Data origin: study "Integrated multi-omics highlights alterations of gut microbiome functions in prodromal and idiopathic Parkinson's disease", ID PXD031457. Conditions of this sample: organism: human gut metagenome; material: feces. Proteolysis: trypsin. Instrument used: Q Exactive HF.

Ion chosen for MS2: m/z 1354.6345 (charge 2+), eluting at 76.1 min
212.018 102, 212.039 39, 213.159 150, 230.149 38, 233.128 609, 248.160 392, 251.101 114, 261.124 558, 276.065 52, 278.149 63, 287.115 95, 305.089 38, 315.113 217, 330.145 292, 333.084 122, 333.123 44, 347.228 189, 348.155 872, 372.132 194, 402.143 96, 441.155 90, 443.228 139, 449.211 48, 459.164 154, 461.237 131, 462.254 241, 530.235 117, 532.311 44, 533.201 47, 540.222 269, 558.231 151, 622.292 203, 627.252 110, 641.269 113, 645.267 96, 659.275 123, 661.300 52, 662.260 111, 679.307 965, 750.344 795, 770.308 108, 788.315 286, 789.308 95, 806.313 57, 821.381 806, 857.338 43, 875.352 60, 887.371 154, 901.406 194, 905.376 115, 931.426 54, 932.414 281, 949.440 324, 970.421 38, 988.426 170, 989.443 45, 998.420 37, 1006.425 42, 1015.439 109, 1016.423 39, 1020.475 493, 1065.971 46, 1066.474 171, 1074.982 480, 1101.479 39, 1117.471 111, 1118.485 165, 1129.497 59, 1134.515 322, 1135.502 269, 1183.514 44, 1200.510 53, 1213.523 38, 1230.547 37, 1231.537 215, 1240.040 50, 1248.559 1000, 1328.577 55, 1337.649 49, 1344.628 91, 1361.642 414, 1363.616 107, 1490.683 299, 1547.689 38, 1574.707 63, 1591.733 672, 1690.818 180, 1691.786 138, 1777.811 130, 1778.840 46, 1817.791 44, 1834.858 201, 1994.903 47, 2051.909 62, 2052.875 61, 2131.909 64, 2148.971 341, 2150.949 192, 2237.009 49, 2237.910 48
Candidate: LVPYSPGC(cam)GSVTEINNAQAAGC(cam)DVTK 0.99
Theoretical neutral mass: 2707.2582 Da
Share of listed intensity explained: 73%
Cleavages seen: 21 of 25
Peaks accounted for: 213.159 -> b2 | 230.149 -> y2-18 | 233.128 -> PY-28 internal | 248.160 -> y2 | 251.101 -> YS internal | 261.124 -> PY internal | 276.065 -> C(cam)D internal | 305.089 -> C(cam)GS internal | 315.113 -> PGC(cam) internal | 330.145 -> PYS-18 internal | 333.084 -> GC(cam)D internal | 347.228 -> y3 | 348.155 -> PYS internal | 372.132 -> PGC(cam)G internal | 402.143 -> SPGC(cam) internal | 459.164 -> PGC(cam)GS internal | 462.254 -> y4 | 558.231 -> PGC(cam)GSV internal | 622.292 -> y5 | 661.300 -> y6-18 | 662.260 -> PYSPGC(cam) internal | 679.307 -> y6 | 750.344 -> y7 | 821.381 -> y8 | 931.426 -> b9 | 932.414 -> y9-17 | 949.440 -> y9 | 989.443 -> y19-17^2 | 1020.475 -> y10 | 1065.971 -> y21-18^2 | 1066.474 -> y21-17^2 | 1074.982 -> y21^2 | 1134.515 -> y11 | 1230.547 -> y12-18 | 1231.537 -> y12-17 | 1240.040 -> y24-17^2 | 1248.559 -> y12 | 1344.628 -> y13-17 | 1361.642 -> y13 | 1490.683 -> y14 | 1574.707 -> y15-17 | 1591.733 -> y15 | 1690.818 -> y16 | 1834.858 -> y18 | 1994.903 -> y19 | 2051.909 -> y20 | 2148.971 -> y21